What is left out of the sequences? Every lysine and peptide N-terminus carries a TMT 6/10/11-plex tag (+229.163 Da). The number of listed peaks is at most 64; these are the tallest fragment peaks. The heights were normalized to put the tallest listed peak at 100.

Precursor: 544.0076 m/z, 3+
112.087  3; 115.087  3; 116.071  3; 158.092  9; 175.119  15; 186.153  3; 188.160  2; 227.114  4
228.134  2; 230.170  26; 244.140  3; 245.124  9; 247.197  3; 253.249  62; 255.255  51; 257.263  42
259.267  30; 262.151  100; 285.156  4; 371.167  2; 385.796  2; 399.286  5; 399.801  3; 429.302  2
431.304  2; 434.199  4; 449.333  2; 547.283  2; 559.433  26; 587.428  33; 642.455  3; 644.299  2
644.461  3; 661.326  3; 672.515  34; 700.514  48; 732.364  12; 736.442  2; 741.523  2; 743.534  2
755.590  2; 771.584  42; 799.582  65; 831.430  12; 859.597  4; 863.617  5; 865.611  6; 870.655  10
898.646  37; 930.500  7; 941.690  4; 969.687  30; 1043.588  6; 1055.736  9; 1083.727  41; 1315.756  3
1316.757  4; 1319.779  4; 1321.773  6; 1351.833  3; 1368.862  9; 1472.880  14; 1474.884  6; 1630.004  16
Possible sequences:
1. KLVVANIGDSR 99%
Formula: C66[13C]8H130N18[15N]2O20
Precursor error: +1.9 ppm
Explained intensity: 69%
Cleavages seen: 9 of 10
Source protein: protein-serine/threonine phosphatase (KIW84_044255, A0A9D4XI04)
Residues: 144-154
Interpreted peaks: y2 262.151, b3 799.582, b2 700.514, a3 771.584, b6 1083.727, b4 898.646, a2 672.515, b1 587.428, b5 969.687, a1 559.433, intact tag 230.170, parent 1630.004, y1 175.119, y7 732.364, y8 831.430, a4 870.655, y1-NH3 158.092, b9 1368.862, y2-NH3 245.124, a6 1055.736, y9 930.500, y10 1043.588, a5 941.690, internal VAN 285.156, y4 434.199, y2-H2O 244.140, y6 661.326, immonium R-NH3 112.087, b9-NH3 1351.833, y5 547.283, y6-NH3 644.299, internal NI 228.134

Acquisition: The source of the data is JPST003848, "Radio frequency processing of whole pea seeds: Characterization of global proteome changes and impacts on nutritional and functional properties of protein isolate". Organism of origin: Lathyrus oleraceus subsp. oleraceus. The sample: material: seed protein isolate. Proteins were proteolysed with trypsin. Instrument for these spectra: Q Exactive.